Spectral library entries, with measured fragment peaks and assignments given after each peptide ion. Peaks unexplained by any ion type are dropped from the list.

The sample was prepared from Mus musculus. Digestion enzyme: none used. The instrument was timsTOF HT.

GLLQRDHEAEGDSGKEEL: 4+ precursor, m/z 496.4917
moz:401.718 | intensity:89 | annotation:b7-H2O²⁺
moz:402.198 | intensity:181 | annotation:int SGKE
moz:410.725 | intensity:223 | annotation:b7²⁺
moz:411.230 | intensity:237 | annotation:b7²⁺ 13C
moz:466.241 | intensity:98 | annotation:b8-H2O²⁺
moz:466.735 | intensity:81 | annotation:b8-NH3²⁺
moz:475.247 | intensity:999 | annotation:b8²⁺
moz:510.765 | intensity:527 | annotation:b9²⁺
moz:513.278 | intensity:102 | annotation:int LQRD
moz:518.282 | intensity:147 | annotation:y4
moz:538.235 | intensity:77 | annotation:int RDHE
moz:557.296 | intensity:148 | annotation:y5-H2O
moz:566.281 | intensity:99 | annotation:b10-H2O²⁺
moz:574.940 | intensity:117 | annotation:b16³⁺
moz:575.288 | intensity:523 | annotation:b10²⁺
moz:575.307 | intensity:569 | annotation:y5
moz:603.797 | intensity:380 | annotation:b11²⁺
moz:617.954 | intensity:173 | annotation:b17³⁺
moz:644.325 | intensity:104 | annotation:y6-H2O
moz:661.311 | intensity:419 | annotation:b12²⁺
moz:661.811 | intensity:468 | annotation:b12²⁺ 13C
moz:683.386 | intensity:283 | annotation:b6
moz:695.815 | intensity:90 | annotation:b13-H2O²⁺
moz:696.319 | intensity:112 | annotation:b13-NH3²⁺
moz:724.334 | intensity:346 | annotation:b14-H2O²⁺
moz:733.336 | intensity:317 | annotation:b14²⁺
moz:820.439 | intensity:228 | annotation:b7
moz:841.874 | intensity:87 | annotation:y15-NH3²⁺
moz:949.484 | intensity:144 | annotation:b8
Certainty: 0.99